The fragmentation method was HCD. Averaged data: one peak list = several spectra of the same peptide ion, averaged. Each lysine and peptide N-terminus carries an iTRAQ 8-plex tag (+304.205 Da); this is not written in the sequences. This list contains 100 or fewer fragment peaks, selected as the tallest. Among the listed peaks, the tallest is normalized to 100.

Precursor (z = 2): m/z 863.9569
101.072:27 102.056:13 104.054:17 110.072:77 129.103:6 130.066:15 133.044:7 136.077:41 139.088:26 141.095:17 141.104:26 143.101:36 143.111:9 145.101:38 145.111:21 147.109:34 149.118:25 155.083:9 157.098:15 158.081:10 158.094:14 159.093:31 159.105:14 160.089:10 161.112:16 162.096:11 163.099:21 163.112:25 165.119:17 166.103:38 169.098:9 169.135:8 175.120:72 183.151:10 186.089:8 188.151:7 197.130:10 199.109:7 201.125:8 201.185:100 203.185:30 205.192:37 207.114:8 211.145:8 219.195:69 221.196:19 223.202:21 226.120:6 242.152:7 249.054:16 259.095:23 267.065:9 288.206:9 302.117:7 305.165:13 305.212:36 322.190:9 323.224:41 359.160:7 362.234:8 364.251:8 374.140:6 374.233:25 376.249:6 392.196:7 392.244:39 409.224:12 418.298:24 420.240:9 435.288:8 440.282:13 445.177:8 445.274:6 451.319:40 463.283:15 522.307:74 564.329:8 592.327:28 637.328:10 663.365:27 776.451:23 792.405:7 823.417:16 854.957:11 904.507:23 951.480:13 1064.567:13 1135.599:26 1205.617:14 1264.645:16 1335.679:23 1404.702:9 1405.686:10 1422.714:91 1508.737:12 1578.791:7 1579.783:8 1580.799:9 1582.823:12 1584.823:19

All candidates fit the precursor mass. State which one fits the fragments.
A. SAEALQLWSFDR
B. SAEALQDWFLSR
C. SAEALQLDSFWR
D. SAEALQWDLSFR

D, sequence SAEALQWDLSFR.

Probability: 99%
Assigned peaks:
101.072	immonium Q
102.056	immonium E
158.094	y1-NH3
159.093	immonium W
175.120	y1
305.165	y2-NH3
305.212	cleaved tag
322.190	y2
364.251	a1
392.196	y3-NH3
392.244	b1
409.224	y3
435.288	a2
445.274	b2-H2O
463.283	b2
522.307	y4
564.329	a3
592.327	b3
637.328	y5
663.365	b4
776.451	b5
823.417	y6
854.957	parent-H2O 2+
904.507	b6
951.480	y7
1064.567	y8
1135.599	y9
1205.617	b8
1264.645	y10
1335.679	y11